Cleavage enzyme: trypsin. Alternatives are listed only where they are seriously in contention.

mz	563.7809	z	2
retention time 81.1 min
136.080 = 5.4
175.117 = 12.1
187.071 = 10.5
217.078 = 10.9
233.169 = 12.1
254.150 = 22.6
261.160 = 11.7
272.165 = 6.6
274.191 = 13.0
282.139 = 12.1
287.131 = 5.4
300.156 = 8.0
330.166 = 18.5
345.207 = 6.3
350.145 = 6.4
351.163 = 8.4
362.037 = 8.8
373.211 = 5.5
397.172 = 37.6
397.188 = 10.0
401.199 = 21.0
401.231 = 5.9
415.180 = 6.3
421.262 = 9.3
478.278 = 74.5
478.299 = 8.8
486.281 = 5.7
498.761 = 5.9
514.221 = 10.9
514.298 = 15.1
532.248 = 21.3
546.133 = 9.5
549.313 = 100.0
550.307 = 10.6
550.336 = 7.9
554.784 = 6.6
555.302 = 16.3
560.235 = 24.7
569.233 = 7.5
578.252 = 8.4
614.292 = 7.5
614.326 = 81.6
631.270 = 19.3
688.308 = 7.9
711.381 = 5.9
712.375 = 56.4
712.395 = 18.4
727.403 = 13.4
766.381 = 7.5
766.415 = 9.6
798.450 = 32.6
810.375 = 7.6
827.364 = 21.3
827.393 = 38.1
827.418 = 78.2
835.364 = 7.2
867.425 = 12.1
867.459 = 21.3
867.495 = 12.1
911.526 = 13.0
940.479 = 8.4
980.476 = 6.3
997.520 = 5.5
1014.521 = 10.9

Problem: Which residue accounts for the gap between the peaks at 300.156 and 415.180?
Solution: The observed gap, 115.024, agrees with the residue mass of aspartate (D), 115.027.

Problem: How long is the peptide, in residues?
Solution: The peptide is 10 residues long.

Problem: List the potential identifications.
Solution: EGIDYAGFVR (99%)

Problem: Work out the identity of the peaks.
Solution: 175.117 y1, 187.071 b2, 272.165 a3, 274.191 y2, 282.139 b3-H2O, 300.156 b3, 397.172 b4-H2O, 415.180 b4, 421.262 y3, 478.278 y4, 549.313 y5, 554.784 p-H2O 2+, 560.235 b5-H2O, 578.252 b5, 631.270 b6-H2O, 712.375 y6, 810.375 y7-NH3, 827.393 y7, 835.364 b8-H2O, 940.479 y8, 980.476 y9-NH3, 997.520 y9
Likely co-fragmented peptide: TDIALPGIGDR/2 at m/z 564.31, with 330.166 b3, 614.326 y6, 798.450 y8, 911.526 y9